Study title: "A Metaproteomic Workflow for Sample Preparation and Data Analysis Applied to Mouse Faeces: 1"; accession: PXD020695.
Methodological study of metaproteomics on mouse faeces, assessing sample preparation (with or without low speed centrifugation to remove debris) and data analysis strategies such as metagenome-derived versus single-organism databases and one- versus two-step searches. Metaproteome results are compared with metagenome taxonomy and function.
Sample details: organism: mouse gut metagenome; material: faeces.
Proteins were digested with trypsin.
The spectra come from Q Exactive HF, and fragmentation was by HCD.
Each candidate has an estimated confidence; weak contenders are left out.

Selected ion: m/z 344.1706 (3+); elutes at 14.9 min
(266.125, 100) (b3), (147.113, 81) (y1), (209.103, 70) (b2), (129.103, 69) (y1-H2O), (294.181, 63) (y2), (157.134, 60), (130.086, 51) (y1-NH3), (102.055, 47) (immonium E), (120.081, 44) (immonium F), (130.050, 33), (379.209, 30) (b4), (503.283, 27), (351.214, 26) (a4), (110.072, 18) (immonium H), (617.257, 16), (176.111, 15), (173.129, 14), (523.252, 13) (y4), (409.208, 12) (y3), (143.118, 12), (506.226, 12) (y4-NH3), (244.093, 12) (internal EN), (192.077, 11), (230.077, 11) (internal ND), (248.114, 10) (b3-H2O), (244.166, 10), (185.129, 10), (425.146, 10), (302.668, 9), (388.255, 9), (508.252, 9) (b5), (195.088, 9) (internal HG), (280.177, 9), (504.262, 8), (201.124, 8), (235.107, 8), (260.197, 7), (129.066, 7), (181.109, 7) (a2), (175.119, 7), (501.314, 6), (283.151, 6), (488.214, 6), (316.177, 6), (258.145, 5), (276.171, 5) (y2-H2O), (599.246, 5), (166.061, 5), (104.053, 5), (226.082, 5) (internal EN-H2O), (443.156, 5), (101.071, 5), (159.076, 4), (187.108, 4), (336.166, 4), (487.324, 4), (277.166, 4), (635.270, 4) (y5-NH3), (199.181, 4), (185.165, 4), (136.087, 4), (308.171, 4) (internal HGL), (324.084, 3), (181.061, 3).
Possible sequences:
1. AHGLENDFK (0.99)
Modified residues: none; Chemical formula: C45H67N13O15; Monoisotopic mass: 1029.4880 Da; Precursor error: +1.9 ppm; Share of listed intensity explained: 65%; Order taken from the database: A1-H2